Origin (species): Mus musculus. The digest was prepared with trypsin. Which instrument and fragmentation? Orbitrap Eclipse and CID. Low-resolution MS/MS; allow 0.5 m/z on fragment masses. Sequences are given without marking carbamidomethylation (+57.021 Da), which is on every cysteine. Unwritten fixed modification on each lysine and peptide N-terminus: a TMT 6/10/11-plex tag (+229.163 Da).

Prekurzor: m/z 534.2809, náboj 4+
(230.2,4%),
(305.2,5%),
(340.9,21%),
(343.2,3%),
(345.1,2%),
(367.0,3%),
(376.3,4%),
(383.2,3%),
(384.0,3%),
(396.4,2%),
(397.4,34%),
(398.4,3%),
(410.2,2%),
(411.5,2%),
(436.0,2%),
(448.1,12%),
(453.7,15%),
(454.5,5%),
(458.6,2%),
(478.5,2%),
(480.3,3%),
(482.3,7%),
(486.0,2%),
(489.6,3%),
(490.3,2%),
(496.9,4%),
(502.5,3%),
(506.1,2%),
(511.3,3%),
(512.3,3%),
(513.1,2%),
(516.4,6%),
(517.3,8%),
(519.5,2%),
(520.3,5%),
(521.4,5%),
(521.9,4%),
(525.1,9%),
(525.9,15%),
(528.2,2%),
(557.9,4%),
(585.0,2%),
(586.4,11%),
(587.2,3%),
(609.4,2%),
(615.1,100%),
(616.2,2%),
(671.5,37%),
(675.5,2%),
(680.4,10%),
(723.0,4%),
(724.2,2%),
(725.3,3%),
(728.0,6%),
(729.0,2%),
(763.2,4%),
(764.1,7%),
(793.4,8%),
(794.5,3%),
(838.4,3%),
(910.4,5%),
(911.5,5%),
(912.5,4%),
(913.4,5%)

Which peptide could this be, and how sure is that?
HIEALLGGPQGRDEPCR
Certainty: near certain, 99%

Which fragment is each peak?
340.9 b4 2+ | 397.4 b5 2+ | 448.1 y12 3+ | 453.7 b6 2+ | 480.3 b2 | 557.9 y9 2+ | 586.4 y10 2+ | 609.4 b3 | 615.1 y11 2+ | 671.5 y12 2+ | 680.4 b4 | 728.0 y13 2+ | 793.4 b5 | 794.5 b5 13C

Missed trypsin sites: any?
The number of missed sites is 1: after R12.

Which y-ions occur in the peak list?
y9, y10, y11, y12 and y13.

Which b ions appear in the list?
b2, b3, b4, b5 and b6.